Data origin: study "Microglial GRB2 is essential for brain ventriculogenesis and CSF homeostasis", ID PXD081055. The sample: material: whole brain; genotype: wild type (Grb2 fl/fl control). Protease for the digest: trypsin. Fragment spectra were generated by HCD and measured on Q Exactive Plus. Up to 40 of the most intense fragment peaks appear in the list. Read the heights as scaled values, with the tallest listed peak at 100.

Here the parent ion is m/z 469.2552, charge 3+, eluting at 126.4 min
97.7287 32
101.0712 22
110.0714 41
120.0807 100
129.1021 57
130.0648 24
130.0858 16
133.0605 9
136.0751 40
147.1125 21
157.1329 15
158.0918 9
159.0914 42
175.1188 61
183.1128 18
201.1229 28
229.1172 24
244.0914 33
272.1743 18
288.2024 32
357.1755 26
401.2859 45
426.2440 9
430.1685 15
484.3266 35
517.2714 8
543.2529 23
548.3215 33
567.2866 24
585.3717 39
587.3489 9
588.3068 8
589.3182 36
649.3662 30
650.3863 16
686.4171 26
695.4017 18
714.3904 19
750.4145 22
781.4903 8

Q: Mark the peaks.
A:
y1: 175.1188
y2: 288.2024
y3: 401.2859
y4: 548.3215
y5: 649.3662
y6: 750.4145
y9^2: 589.3182
b2: 229.1172
b3: 357.1755
b4: 543.2529
y1-17: 158.0918
y5-64: 585.3717
y6-64: 686.4171
a2: 201.1229
int DQW: 430.1685
Q immonium: 101.0712
W immonium: 159.0914

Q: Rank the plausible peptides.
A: {"LDQWLTTM(+15.99)LLR": "99%"}